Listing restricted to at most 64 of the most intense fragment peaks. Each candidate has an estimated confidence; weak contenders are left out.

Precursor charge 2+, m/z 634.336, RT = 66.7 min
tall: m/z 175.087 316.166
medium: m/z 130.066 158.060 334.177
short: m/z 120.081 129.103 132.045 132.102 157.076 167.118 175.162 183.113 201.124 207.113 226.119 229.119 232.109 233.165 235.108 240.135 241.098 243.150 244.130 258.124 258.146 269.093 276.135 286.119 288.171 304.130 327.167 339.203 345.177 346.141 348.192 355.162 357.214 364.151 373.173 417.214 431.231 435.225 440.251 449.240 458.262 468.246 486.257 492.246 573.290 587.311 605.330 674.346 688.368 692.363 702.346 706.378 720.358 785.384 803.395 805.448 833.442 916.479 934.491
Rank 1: LDKESFLTW[Oxidation]L (prob. 90%)
PTMs: oxidation on W9
Formula: C60H90N12O18
Source protein: Transcriptional coactivator YAP1 (YAP1, P46937)
Species: Homo sapiens
Annotated peaks:
120.08,Imm-F
132.10,y1
201.12,a2
229.12,b2
316.17,y2-H2O
334.18,y2
339.20,b3-H2O
357.21,b3
417.21,y3-H2O
435.23,y3
458.26,a4
468.25,b4-H2O
486.26,b4
573.29,b5
692.36,a6
702.35,b6-H2O
720.36,b6
805.45,a7
833.44,b7
916.48,b8-H2O
934.49,b8

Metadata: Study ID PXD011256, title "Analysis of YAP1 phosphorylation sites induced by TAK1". The sample was obtained from Homo sapiens. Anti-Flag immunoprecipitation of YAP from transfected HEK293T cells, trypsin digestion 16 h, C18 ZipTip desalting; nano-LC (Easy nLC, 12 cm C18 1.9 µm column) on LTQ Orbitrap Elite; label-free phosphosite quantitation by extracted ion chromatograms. Sample details: strain: HEK293T; material: cells; genotype: Flag-YAP with HA-TAK1 overexpression; extract: anti-Flag immunoprecipitate (YAP). Digested with trypsin. Note that the data were acquired on LTQ Orbitrap Elite with HCD fragmentation.